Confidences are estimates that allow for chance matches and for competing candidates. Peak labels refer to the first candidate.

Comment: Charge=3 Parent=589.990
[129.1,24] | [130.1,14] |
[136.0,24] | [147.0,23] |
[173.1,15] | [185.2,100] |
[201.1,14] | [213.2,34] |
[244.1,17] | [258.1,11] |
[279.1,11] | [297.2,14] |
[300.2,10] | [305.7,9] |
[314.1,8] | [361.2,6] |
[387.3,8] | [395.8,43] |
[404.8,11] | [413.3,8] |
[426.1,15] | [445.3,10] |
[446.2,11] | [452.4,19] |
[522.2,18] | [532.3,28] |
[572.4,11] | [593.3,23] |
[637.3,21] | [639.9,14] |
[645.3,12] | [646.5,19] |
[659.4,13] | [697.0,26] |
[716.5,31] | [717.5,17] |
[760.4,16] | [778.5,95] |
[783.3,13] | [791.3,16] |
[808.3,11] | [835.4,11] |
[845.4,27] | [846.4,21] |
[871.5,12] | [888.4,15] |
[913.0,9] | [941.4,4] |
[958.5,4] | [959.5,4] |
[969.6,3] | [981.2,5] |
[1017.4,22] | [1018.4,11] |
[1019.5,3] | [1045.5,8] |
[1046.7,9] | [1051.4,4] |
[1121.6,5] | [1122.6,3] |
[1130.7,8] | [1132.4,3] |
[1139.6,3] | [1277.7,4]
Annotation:
| m/z | ion |
|---|---|
| 147.0 | y1 +K |
| 446.2 | y4 +EAV |
| 659.4 | y7 +GGV |
| 760.4 | y8 +T |
| 888.4 | y9 +K |
| 1017.4 | y10 +E |
| 1130.7 | y11 +I |
| 1277.7 | y12 +F |
| 697.0 | y13++ +D |
| 778.5 | y14++ +Y |
| 213.2 | b2 +VI |
| 129.1 | y1-H2O |
| 300.2 | y3-NH3 |
| 871.5 | y9-NH3 |
| 185.2 | a2 |
| 136.0 | imm Y |
| 1018.4 | y10 M+1 |
Putative peptide: VIYDFIEKTGGVEAVK, high, 99%
PTMs: none | Molecular formula: C82H130N18O25 | Matched intensity: 43% | Bond coverage: 10 of 15 | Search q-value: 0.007 | From protein: Actin nucleation-promoting factor WASL (Wasl, Q91YD9)

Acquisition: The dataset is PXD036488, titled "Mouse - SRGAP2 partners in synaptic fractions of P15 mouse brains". The specimen is from Mus musculus. Recorded for this sample: strain: Swiss; material: brain synaptic membrane fraction; time: postnatal day 15; extract: co-immunoprecipitation, on-bead tryptic digest. The proteins were cleaved with trypsin. Data were collected with HCD fragmentation on Orbitrap Fusion. Fragment masses are of low resolution, good to about 0.5 m/z.